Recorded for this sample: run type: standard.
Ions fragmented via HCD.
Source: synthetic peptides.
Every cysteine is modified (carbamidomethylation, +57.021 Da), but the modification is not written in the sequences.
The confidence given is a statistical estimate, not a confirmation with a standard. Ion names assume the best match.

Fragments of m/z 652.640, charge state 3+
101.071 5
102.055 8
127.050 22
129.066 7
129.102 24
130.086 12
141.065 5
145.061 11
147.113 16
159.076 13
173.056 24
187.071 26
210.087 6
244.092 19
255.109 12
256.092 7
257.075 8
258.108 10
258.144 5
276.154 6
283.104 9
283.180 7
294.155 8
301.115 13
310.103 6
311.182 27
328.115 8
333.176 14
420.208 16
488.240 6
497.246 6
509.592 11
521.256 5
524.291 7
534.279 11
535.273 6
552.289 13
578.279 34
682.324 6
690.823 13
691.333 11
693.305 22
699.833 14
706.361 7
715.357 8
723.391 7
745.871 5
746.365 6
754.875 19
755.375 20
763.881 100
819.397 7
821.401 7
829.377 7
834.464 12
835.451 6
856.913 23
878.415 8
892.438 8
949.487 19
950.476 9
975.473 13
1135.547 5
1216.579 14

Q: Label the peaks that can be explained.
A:
* 147.113 = y1
* 276.154 = y2
* 333.176 = y3
* 420.208 = y4
* 521.256 = y5
* 578.279 = y6
* 693.305 = y7
* 821.401 = y8
* 878.415 = y9
* 975.473 = y10
* 488.240 = y10 2+
* 1216.579 = y13
* 715.357 = y15 2+
* 763.881 = y16 2+
* 856.913 = y18 2+
* 892.438 = y19 2+
* 173.056 = b2
* 244.092 = b3
* 301.115 = b4
* 129.102 = y1-H2O
* 130.086 = y1-NH3
* 258.144 = y2-H2O
* 754.875 = y16-H2O 2+
* 819.397 = y17-H2O 2+
* 283.104 = b4-H2O
* 145.061 = a2
* 101.071 = internal AG-CO
* 129.066 = internal AG
* 141.065 = internal GT-H2O
* 159.076 = internal GT
* 187.071 = internal DA
* 258.108 = internal AGE
* 311.182 = internal PGR
* 552.289 = internal PGRPGS
* 102.055 = E immonium
* 755.375 = y16-H2O 2+ isotope

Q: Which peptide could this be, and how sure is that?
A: GDAGEPGRPGSPGKDGTSGEK
Assignment confidence: very strong

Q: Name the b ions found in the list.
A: b2, b3 and b4.

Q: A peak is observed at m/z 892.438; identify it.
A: The m/z 892.438 peak is y19 2+, meaning the last 19 residues (AGEPGRPGSPGKDGTSGEK), charge 2+.

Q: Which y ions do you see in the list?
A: y1, y2, y3, y4, y5, y6, y7, y8, y9, y10, y13, y15, y16, y18 and y19.